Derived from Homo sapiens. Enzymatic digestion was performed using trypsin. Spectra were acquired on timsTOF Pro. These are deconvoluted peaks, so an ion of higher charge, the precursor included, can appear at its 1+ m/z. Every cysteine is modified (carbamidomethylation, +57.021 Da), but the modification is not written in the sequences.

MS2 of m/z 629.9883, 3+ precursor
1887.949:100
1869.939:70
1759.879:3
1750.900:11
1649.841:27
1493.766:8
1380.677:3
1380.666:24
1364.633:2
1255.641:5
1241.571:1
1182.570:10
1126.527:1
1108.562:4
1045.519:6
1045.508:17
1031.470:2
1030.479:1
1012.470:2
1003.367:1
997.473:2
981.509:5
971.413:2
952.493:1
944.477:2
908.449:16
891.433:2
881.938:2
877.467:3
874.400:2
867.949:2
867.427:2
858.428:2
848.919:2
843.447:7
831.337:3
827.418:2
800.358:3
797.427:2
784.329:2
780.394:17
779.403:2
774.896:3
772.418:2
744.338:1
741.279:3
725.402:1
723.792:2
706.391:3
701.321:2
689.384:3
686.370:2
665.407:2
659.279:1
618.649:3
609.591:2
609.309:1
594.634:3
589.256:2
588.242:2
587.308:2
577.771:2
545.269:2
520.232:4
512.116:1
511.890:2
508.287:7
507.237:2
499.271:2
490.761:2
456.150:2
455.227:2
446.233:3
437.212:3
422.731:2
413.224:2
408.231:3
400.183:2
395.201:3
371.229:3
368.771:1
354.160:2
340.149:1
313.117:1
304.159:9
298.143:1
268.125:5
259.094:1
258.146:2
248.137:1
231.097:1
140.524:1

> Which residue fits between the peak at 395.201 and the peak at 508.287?
The peaks are 113.086 apart, matching leucine or isoleucine (L/I) with residue mass 113.084.

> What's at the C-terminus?
Arginine, i.e. R.

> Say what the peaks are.
1887.949 prec
1649.841 y14
1380.666 y11
1045.508 y8
780.394 y6
908.449 y7
1750.900 y15
1182.570 y9
304.159 y2
1493.766 y12
508.287 b5
843.447 b8
1255.641 b11
520.232 y4
1108.562 b10
706.391 b7
371.229 int TGVI
395.201 b4
258.146 int TGV
490.761 b9^2
413.224 b8-H2O^2
848.919 b15-NH3^2
867.427 y15-NH3^2
944.477 prec^2
891.433 y7-NH3

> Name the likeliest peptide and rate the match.
HTGVIPTHHQFITN[Deamidated]ER (confidence 98%)

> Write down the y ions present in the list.
y2, y4, y6, y7, y8, y9, y11, y12, y14 and y15.

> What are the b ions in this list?
b4, b5, b7, b8, b9, b10 and b11.

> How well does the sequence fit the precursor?
The calculated m/z is 629.9869, so the error is +2.3 ppm.

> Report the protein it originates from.
Sorbin and SH3 domain-containing protein 1 (SORBS1, Q9BX66), residues 761 to 776.